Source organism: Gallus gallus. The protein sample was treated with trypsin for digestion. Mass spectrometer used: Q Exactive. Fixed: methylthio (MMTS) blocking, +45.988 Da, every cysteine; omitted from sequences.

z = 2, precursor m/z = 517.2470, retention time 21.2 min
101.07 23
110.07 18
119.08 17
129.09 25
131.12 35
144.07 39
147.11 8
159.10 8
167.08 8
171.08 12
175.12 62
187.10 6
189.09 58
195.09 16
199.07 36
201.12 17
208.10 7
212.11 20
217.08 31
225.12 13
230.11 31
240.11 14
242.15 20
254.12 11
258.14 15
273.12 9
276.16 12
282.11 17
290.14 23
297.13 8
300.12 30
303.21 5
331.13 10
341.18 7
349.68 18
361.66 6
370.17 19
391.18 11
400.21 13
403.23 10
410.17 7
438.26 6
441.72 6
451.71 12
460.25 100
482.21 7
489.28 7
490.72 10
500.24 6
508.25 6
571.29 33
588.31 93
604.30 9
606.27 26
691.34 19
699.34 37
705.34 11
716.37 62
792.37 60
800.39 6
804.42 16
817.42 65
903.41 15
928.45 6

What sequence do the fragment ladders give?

The precursor sits at m/z 517.2470 with charge 2+, so the neutral mass is 1032.479 Da.

y series, C-terminal end first, starting from the mass of water plus a proton (19.018):
y1 175.12: +156.10 = R
y2 290.14: +115.02 = D
y3 403.23: +113.09 = L/I
y4 460.25: +57.02 = G
y5 588.31: +128.06 = Q
y6 716.37: +128.06 = Q
y7 817.42: +101.05 = T
Between the last y ion and the whole peptide (MH+): 216.07 = a gap that may be D + T, or E + S (this step gives no order)

So far the sequence reads [gap 216.07]TQQGLDR, with masses in place of the unread parts. I and L are not distinguished.

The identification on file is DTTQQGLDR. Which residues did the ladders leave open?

DT weighs 216.075, for the gap of 216.07.
Calculated mass 1032.484 Da; observed 1032.479 Da.

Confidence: 99%
Peak annotations: 175.12 -> y1, 189.09 -> a2, 199.07 -> b2-H2O, 217.08 -> b2, 230.11 -> TQ internal, 273.12 -> y2-NH3, 290.14 -> y2, 300.12 -> b3-H2O, 349.68 -> y6-H2O++, 400.21 -> y7-H2O++, 403.23 -> y3, 460.25 -> y4, 508.25 -> precursor-H2O++, 571.29 -> y5-NH3, 588.31 -> y5, 699.34 -> y6-NH3, 716.37 -> y6, 800.39 -> y7-NH3, 817.42 -> y7